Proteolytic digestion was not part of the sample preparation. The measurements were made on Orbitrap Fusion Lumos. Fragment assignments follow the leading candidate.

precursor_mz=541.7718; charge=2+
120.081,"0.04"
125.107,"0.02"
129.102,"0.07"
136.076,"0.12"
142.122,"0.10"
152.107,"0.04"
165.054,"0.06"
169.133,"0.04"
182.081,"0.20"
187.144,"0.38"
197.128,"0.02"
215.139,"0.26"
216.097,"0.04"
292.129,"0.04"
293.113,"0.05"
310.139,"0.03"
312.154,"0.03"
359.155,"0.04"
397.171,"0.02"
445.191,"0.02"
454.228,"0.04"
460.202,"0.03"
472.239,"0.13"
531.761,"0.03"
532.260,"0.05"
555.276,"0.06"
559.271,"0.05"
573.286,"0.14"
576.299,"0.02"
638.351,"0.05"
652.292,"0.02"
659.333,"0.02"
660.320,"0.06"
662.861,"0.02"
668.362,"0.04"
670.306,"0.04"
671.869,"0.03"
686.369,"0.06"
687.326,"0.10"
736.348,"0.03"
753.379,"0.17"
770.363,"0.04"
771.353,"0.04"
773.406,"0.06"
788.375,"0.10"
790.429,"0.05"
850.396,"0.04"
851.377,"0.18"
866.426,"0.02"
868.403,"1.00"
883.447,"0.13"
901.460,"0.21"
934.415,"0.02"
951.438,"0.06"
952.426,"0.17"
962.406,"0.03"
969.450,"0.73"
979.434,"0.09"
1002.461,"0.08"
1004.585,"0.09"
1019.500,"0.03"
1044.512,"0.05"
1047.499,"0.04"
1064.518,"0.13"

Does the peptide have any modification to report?
No reportable modification.

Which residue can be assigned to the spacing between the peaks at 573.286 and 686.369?
Peak-to-peak difference 113.083; matches leucine or isoleucine (L/I), residue mass 113.084.

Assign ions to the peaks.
[(182.081, "y1 +Y"), (310.139, "y2 +Q"), (397.171, "y3 +S"), (638.351, "y5 +KL"), (753.379, "y6 +D"), (868.403, "y7 +D"), (969.450, "y8 +T"), (215.139, "b2 +LT"), (445.191, "b4 +DD"), (573.286, "b5 +K"), (686.369, "b6 +L"), (773.406, "b7 +S"), (901.460, "b8 +Q"), (292.129, "y2-H2O"), (293.113, "y2-NH3"), (736.348, "y6-NH3"), (850.396, "y7-H2O"), (851.377, "y7-NH3"), (951.438, "y8-H2O"), (952.426, "y8-NH3"), (197.128, "b2-H2O"), (312.154, "b3-H2O"), (555.276, "b5-H2O"), (668.362, "b6-H2O"), (883.447, "b8-H2O"), (187.144, "a2"), (216.097, "int(SQ)"), (359.155, "int(DDK)"), (460.202, "int(TDDK)"), (472.239, "int(DDKL)"), (136.076, "imm. Y")]

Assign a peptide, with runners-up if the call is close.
{"LTDDKLSQY": 0.99}

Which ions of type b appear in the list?
b2, b4, b5, b6, b7 and b8.

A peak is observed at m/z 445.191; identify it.
m/z 445.191, ion b4, the first 4 residues (LTDD), charge 1+.

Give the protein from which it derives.
Phosphatidylinositol 4,5-bisphosphate 3-kinase catalytic subunit alpha isoform (PIK3CA, P42336), residues 623 to 631.